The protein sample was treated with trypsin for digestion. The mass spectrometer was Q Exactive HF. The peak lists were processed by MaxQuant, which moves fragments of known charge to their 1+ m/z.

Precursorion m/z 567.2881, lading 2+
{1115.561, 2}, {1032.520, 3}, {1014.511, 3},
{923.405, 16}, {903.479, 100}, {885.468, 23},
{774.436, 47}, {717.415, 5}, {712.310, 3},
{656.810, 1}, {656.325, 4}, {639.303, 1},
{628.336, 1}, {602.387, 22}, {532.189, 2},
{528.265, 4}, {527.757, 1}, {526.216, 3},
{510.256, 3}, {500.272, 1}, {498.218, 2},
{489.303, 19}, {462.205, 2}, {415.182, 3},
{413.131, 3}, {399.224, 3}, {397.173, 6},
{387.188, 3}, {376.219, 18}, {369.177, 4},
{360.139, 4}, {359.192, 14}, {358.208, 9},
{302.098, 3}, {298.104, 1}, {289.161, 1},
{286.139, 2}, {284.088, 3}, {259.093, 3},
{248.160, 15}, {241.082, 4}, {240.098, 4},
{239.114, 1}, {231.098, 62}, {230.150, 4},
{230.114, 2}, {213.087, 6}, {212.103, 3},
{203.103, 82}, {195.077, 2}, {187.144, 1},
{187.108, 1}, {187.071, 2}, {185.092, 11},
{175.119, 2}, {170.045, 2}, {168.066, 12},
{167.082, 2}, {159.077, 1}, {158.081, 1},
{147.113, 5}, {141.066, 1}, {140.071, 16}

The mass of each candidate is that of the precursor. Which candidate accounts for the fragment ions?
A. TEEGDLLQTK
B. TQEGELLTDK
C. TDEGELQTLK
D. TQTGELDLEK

TEEGDLLQTK, choice A.

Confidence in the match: 0.99
Matched peaks:
  147.113 y1+
  159.077 int. EG-CO
  187.071 int. EG
  203.103 a2+
  212.103 int. QT-H2O
  213.087 b2-H2O+
  230.114 int. QT
  230.150 y2-H2O+
  231.098 b2+
  241.082 int. EE-H2O
  248.160 y2+
  259.093 int. EE
  284.088 int. EGD-H2O
  286.139 int. GDL
  302.098 int. EGD
  358.208 y3-H2O+
  359.192 y3-NH3+
  360.139 b3+
  376.219 y3+
  399.224 int. GDLL
  415.182 int. EGDL
  489.303 y4+
  532.189 b5+
  602.387 y5+
  717.415 y6+
  774.436 y7+
  885.468 y8-H2O+
  903.479 y8+
  1014.511 y9-H2O+
  1032.520 y9+